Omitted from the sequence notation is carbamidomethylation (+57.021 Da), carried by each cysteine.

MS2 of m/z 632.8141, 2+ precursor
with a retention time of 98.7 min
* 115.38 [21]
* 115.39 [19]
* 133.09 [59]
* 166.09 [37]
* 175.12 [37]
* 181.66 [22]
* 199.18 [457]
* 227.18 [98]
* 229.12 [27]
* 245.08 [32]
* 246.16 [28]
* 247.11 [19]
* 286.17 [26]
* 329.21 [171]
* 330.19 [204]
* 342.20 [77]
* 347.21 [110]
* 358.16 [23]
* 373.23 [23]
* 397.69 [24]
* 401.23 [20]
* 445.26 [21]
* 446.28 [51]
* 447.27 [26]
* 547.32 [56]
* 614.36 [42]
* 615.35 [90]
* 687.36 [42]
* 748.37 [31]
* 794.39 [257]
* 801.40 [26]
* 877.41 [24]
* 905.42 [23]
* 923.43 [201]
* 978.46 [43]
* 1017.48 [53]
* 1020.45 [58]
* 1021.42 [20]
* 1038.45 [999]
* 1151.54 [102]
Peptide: IIDECSTVTAR
How sure: 0.99
Competing matches: nothing close
Modified residues: only the fixed ones
Chemical formula: C51H89N15O20S
Theoretical neutral mass: 1263.6129 Da
Share of listed intensity explained: 69%
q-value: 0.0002
From protein: Putative citrate synthase 2 (citA, P9WPD3)
Residues: 139-149
Peak assignments: {"1038.45": "y9", "199.18": "a2", "794.39": "y7", "923.43": "y8", "1151.54": "y10", "227.18": "b2", "342.20": "b3", "1020.45": "y9-18", "547.32": "y5", "446.28": "y4", "175.12": "y1", "245.08": "DE internal", "246.16": "y2", "229.12": "ID internal", "397.69": "y7^2", "905.42": "y8-18", "358.16": "IDE internal", "1021.42": "y9-17"}

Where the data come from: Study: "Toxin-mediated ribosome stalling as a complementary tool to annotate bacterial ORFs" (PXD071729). Sampled organism(s): Mycobacterium tuberculosis H37Rv. Peptides were generated by digestion with trypsin. Spectrometer: Orbitrap Eclipse.